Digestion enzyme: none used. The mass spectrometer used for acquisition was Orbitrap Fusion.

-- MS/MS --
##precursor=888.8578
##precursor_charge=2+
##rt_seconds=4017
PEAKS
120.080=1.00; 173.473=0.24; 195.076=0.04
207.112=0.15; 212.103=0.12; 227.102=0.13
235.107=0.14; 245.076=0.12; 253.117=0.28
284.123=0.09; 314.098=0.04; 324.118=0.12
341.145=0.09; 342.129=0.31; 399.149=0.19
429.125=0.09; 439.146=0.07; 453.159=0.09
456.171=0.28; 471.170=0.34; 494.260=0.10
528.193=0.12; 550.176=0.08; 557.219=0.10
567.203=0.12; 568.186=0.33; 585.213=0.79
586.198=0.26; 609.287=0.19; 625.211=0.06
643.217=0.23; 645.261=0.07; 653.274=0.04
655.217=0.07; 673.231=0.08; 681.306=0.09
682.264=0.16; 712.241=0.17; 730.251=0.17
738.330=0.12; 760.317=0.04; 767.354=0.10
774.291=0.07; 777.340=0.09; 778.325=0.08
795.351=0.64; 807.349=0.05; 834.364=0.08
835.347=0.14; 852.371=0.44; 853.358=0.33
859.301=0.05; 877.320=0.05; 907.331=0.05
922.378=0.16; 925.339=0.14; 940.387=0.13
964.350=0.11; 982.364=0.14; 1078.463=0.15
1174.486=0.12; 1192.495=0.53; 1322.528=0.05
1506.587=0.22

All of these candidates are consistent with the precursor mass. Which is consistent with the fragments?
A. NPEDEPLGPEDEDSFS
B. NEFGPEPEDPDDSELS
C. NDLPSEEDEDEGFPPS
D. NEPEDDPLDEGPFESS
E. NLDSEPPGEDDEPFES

NPEDEPLGPEDEDSFS, option A. b and y ions matched: 13 for A, 0 for B, 0 for C, 3 for D and 0 for E.

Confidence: confident
Ions assigned:
immonium F 120.080
b2-NH3 195.076
b2 212.103
internal PE 227.102
y2-H2O 235.107
internal ED 245.076
y2 253.117
internal GPE 284.123
b3-NH3 324.118
b3 341.145
internal PED 342.129
internal GPED 399.149
b4-NH3 439.146
b4 456.171
internal PEDE 471.170
internal PLGPE 494.260
a5 557.219
b5-H2O 567.203
b5-NH3 568.186
b5 585.213
internal PEDED 586.198
internal PLGPED 609.287
internal PEDEDS 673.231
internal PEDEPL 681.306
b6 682.264
a7 767.354
b7-H2O 777.340
b7-NH3 778.325
b7 795.351
b8-H2O 834.364
b8-NH3 835.347
b8 852.371
y8-H2O 907.331
y8 925.339
y9-H2O 964.350
y9 982.364
b10 1078.463
y11-H2O 1174.486
y11 1192.495
b12 1322.528
b14-H2O 1506.587